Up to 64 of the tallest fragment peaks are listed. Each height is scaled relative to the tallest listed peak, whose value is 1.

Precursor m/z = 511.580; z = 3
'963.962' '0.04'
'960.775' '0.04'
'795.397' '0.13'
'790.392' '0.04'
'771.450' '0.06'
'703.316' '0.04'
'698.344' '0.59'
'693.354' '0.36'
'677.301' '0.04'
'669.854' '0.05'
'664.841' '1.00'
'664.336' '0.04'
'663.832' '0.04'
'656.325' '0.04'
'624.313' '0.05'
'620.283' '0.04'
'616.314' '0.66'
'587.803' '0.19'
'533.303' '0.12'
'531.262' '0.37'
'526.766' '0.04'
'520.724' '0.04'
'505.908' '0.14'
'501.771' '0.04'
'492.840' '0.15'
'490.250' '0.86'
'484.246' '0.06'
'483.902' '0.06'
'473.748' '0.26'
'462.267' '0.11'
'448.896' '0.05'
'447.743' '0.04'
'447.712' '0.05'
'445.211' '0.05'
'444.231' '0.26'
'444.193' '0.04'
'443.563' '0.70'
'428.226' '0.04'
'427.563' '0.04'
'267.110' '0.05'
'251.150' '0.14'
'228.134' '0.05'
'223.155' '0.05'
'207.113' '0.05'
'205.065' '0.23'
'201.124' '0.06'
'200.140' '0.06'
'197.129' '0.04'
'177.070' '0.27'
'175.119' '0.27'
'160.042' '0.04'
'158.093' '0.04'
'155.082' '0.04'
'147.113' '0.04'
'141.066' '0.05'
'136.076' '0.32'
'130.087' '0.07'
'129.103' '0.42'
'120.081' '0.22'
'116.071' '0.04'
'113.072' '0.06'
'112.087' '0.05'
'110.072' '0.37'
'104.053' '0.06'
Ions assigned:
175.119,y1 +R
620.283,y6
677.301,y7 +G
790.392,y8 +L
473.748,y9++ +R
531.262,y10++ +D
587.803,y11++ +I
616.314,y12++ +G
664.841,y13++ +P
443.563,y13+++
693.354,y14++ +G
205.065,b2 +M[+15.9949]G
158.093,y1-NH3
656.325,y13-NH3++
141.066,b2-CH4SO
177.070,a2
490.250,prec-CH4SO+++
505.908,prec-NH3+++
228.134,internal-LGG
104.053,M immonium
112.087,R-NH3 immonium
Peptide: M[+15.9949]GPGIDRLGGAGMER (prob. 0.99)
Modifications: oxidation on M1; Monoisotopic mass: 1531.7235 Da; Matched intensity: 57%; Bonds covered: 10 of 14; Source protein: Heterogeneous nuclear ribonucleoprotein M (HNRNPM, P52272); Organism: Homo sapiens; Precursor neutral mass: 1531.718 Da

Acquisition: This sample is of Homo sapiens origin. Recorded for this sample: strain: K562; material: nuclear fraction; extract: total protein; method: nanoLC-MS/MS Q Exactive Plus, data-dependent. Proteins were proteolysed with trypsin. Method used for fragmentation: HCD.